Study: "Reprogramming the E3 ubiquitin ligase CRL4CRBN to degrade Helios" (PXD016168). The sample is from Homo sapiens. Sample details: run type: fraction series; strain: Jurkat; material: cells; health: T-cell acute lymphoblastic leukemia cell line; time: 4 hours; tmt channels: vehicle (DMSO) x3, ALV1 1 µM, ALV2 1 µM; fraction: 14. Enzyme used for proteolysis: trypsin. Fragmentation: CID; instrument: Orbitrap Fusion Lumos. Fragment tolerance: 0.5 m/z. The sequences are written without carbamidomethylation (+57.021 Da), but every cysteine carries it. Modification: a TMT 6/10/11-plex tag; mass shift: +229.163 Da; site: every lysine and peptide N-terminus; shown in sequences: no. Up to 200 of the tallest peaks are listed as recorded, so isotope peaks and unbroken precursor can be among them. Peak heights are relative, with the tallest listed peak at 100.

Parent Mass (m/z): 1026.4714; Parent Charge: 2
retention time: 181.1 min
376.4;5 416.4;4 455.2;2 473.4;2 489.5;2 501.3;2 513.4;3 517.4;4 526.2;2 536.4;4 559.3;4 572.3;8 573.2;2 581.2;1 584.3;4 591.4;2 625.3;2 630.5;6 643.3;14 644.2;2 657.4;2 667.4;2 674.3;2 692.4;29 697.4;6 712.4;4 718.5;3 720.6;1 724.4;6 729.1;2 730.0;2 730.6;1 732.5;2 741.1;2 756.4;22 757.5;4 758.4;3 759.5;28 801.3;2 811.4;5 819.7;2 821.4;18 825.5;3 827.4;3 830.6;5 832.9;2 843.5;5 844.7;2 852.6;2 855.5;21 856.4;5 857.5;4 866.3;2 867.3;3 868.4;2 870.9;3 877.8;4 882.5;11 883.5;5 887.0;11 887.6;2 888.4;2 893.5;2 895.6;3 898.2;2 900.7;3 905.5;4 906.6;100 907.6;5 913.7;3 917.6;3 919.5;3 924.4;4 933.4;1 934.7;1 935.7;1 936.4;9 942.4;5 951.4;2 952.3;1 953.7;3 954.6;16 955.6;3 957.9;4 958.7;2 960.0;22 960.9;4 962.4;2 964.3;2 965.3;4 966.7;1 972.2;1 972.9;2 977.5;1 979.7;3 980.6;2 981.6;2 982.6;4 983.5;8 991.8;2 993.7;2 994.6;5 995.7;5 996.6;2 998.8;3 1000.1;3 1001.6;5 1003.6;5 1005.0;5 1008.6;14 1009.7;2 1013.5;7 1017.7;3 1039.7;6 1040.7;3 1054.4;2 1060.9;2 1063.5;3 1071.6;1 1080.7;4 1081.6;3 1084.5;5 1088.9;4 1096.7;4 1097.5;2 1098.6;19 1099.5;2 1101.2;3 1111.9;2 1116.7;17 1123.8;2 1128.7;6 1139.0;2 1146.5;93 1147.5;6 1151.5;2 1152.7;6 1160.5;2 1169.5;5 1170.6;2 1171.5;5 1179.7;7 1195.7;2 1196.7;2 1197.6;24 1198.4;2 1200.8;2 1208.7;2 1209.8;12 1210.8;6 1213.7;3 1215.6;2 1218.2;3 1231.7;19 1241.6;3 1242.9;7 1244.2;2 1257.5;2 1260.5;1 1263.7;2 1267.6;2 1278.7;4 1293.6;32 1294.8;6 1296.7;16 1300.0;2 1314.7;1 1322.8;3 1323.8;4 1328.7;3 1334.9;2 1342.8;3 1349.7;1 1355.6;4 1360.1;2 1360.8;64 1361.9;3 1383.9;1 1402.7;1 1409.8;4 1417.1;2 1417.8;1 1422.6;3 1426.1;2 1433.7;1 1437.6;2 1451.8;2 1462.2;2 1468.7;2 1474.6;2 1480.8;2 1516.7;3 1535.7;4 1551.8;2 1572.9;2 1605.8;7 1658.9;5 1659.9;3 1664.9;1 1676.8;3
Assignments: 692.4: y7, 821.4: y8 +E, 936.4: y9 +D, 1146.5: y11 +PL, 1293.6: y12 +F, 1422.6: y13 +E, 1535.7: y14 +L, 517.4: b3 +SAE, 630.5: b4 +L, 759.5: b5 +E, 906.6: b6 +F, 1003.6: b7 +P, 1116.7: b8 +L, 1231.7: b9 +D, 1360.8: b10 +E, 1572.9: b12 +PD, 1098.6: b8-18, 1213.7: b9-18, 1342.8: b10-18, 907.6: b6 iso1, 1099.5: b8-18 iso1, 1147.5: y11 iso1, 1361.9: b10 iso1
Possible sequences:
1) SAELEFPLDEPDSMGAD: 0.99
Elemental formula: C85[13C]4H135N18[15N]O34S | Error: +1.9 ppm | Bond coverage: 9 of 16 | Protein match: Microprocessor complex subunit DGCR8 (DGCR8, Q8WYQ5) | Taxon: Homo sapiens